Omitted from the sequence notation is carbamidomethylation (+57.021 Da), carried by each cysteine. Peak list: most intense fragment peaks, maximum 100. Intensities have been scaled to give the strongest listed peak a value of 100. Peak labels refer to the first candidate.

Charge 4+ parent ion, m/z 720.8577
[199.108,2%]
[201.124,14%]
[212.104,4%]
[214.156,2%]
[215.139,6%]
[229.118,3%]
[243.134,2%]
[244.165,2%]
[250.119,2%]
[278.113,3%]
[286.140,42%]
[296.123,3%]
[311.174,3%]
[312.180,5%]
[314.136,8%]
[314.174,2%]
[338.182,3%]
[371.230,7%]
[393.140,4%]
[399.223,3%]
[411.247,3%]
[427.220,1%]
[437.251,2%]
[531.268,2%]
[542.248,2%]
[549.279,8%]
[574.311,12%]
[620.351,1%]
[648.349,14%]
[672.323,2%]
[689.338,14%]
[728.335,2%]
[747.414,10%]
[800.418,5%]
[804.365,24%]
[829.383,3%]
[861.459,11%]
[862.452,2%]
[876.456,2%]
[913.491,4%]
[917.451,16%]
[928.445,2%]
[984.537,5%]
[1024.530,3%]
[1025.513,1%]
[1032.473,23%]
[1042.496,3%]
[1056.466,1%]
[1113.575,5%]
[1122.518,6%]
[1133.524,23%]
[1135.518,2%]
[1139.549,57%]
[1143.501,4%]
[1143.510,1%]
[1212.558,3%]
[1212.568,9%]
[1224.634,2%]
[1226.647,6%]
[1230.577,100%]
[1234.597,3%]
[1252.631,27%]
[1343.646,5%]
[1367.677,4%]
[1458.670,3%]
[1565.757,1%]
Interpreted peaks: {"internal PT": 199.11, "internal VT": 201.12, "internal PN": 212.10, "internal LD": 229.12, "internal NY-CO": 250.12, "internal NY": 278.11, "b3": 286.14, "internal PTD-H2O": 296.12, "internal PNV": 311.17, "y2": 312.18, "internal PTD": 314.14, "internal VTH": 338.18, "a4": 371.23, "internal NYD": 393.14, "b4": 399.22, "y3": 411.25, "internal DLPT": 427.22, "internal VTHV": 437.25, "internal PTDID": 542.25, "internal PNVTH": 549.28, "y4": 574.31, "internal PNVTHV": 648.35, "y5": 689.34, "y6": 804.37, "y7": 917.45, "y8": 1032.47, "y9": 1133.52, "y10-H2O": 1212.57, "y10": 1230.58, "y11": 1343.65}
Top candidate: GLDIPNVTHVVNYDLPTDIDDYVHR
Confidence: 0.99
Alternative assignments: nothing close
Modifications: none; Calculated mass: 2879.4090 Da; Precursor error: -2.5 ppm; Bond coverage: 12 of 24; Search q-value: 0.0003; Measured neutral mass: 2879.402 Da; Order taken from the database: G1-D3, P5-D14, H24-R25

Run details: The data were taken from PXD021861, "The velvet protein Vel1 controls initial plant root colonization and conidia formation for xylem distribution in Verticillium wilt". The sample was obtained from Verticillium dahliae JR2. Experimental condition: strain: JR2; material: mycelium; medium: potato dextrose medium; time: 72 h growth; extract: GFP-Trap affinity pull-down. The protease here was trypsin. Mass spectrometer: Q Exactive HF. Where isotope peaks gave a fragment's charge, it was converted to its singly charged m/z.